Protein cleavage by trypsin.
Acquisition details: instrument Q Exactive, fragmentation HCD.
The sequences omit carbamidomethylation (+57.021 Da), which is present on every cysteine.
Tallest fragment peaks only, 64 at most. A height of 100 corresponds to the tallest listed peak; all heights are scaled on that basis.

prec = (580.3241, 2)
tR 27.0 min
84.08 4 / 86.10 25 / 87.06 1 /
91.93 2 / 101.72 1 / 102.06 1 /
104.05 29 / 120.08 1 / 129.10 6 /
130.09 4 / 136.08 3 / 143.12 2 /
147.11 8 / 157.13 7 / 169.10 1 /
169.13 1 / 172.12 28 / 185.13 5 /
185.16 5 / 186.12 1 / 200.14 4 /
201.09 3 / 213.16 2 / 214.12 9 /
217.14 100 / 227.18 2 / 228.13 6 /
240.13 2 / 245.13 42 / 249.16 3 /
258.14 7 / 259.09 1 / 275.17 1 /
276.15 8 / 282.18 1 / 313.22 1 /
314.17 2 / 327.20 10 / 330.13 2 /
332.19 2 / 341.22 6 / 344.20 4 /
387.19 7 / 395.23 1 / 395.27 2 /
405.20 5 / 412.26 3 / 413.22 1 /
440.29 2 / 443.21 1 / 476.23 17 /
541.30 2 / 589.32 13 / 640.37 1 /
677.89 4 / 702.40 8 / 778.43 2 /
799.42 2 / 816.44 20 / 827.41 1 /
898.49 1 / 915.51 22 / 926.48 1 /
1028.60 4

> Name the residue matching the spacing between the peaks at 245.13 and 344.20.
With a residue mass of 99.07, valine (V) matches the gap of 99.07.

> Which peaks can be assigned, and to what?
ion	m/z
immonium K-NH3	84.08
immonium L/I	86.10
immonium N	87.06
immonium E	102.06
immonium M	104.05
y1-H2O	129.10
y1-NH3	130.09
y1	147.11
int LA-CO	157.13
int LA	185.13
int LV-CO	185.16
int VN-CO	186.12
int NL-CO	200.14
int AE	201.09
int LV	213.16
int VN	214.12
a2	217.14
int LL	227.18
int NL	228.13
b2	245.13
y2-H2O	258.14
int EE	259.09
y2	276.15
int LAE	314.17
int LVN	327.20
int AEE	330.13
int NLL	341.22
b3	344.20
y3-H2O	387.19
y3	405.20
int NLLA	412.26
int LVNL	440.29
int LAEE	443.21
y4	476.23
y5	589.32
y6	702.40
y7-NH3	799.42
y7	816.44
y8-NH3	898.49
y8	915.51
y9	1028.60

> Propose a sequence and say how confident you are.
MLVNLLAEEK, confident, 99%

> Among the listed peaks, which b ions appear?
b2 and b3.

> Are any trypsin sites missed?
None present.